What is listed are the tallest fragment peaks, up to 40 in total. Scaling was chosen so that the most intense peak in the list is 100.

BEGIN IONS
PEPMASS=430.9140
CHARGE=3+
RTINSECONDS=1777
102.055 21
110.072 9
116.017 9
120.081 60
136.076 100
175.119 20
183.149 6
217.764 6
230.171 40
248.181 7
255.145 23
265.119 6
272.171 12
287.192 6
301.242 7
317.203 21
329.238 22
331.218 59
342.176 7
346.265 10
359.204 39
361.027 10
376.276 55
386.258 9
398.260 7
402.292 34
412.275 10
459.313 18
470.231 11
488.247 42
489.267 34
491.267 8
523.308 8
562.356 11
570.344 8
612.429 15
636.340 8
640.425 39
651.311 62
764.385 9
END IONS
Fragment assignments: 175.119 y1 +R | 272.171 y2 +P | 359.204 y3 +S | 488.247 y4 +E | 651.311 y5 +Y | 331.218 b1 +(+229.16)-T | 640.425 b4 +VPI | 255.145 y2-NH3 | 342.176 y3-NH3 | 470.231 y4-H2O | 412.275 b2-H2O | 402.292 a2 | 612.429 a4 | 102.055 imm(E) | 136.076 imm(Y) | 230.171 cleaved tag
Sequences that fit:
* (+229.16)-TVPIYESPR - low
* (+229.16)-TVPLYESPR - low
The I/L forms fit the peaks equally well.
Measured neutral mass: 1289.720 Da

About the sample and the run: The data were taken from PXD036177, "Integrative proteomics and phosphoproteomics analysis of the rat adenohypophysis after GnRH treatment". Origin (species): Rattus norvegicus. The sample: material: adenohypophysis; multiplexed conditions: negative control and GnRH (gonadorelin) treated. Proteins were subjected to digestion with trypsin. Run on Q Exactive HF, fragmented with HCD.